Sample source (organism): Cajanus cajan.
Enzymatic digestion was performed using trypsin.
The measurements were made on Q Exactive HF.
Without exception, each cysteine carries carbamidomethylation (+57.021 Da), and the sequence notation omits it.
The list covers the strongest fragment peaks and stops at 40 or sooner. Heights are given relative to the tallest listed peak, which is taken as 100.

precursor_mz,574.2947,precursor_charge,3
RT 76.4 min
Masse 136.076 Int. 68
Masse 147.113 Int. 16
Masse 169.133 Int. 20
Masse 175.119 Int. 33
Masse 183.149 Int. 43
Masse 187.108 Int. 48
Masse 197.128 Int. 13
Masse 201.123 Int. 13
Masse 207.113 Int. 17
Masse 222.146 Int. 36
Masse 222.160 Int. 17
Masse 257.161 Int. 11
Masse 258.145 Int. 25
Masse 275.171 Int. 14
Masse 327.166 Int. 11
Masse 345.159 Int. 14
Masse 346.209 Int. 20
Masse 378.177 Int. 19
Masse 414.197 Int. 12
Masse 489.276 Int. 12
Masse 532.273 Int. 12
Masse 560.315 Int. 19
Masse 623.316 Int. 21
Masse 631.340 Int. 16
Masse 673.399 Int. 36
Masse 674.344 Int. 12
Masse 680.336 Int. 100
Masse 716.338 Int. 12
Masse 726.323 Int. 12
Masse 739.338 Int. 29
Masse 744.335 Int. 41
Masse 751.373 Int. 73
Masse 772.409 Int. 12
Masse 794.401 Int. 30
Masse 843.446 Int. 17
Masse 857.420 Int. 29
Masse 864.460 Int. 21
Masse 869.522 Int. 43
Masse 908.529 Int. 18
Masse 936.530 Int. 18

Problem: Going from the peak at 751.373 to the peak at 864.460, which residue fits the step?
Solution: Here the gap is 113.087, a match for leucine or isoleucine (L/I) with its residue mass of 113.084.

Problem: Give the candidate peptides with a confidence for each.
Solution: IGDQVCALLAGGGYAQK (99%)

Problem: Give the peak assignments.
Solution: y7 (680.336) | y8 (751.373) | imm(Y) (136.076) | b7 (744.335) | b8 (857.420) | a3 (258.145) | y9 (864.460) | y6 (623.316) | y3 (346.209) | y1 (147.113) | y2 (275.171) | int(CAL) (345.159) | b7-H2O (726.323) | b4 (414.197) | a7 (716.338) | y10++ (489.276) | y2-H2O (257.161)

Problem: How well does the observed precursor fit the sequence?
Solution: The error is +0.5 ppm, given a calculated m/z of 574.2944.